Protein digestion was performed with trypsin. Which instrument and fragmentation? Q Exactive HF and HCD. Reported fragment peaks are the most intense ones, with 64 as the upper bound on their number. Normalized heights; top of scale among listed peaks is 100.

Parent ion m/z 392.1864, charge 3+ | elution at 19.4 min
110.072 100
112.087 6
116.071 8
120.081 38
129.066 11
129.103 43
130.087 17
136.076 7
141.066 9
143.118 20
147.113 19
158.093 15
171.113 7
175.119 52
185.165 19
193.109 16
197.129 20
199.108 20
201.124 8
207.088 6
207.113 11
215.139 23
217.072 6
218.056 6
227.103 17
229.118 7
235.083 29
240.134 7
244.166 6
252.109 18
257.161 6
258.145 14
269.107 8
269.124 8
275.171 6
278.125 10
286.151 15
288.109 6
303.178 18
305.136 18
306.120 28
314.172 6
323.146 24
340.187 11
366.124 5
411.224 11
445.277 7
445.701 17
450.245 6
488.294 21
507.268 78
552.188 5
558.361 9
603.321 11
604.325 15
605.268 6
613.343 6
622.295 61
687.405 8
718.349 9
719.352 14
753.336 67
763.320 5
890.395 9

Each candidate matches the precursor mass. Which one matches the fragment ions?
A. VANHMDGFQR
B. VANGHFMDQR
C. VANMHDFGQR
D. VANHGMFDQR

VANHMDGFQR (A).

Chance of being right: 0.99
Peak assignments: 110.072 Imm-H, 507.268 y_4, 753.336 y_6, 622.295 y_5, 175.119 y_1, 120.081 Imm-F, 323.146 int. ANH, 143.118 a_2, 252.109 int. NH, 303.178 y_2, 445.701 y_7²⁺, 158.093 y_1-NH3, 286.151 y_2-NH3, 890.395 y_7, 269.107 int. HM, 171.113 b_2, 257.161 a_3, 112.087 Imm-R-NH3, 605.268 y_5-NH3, 450.245 y_3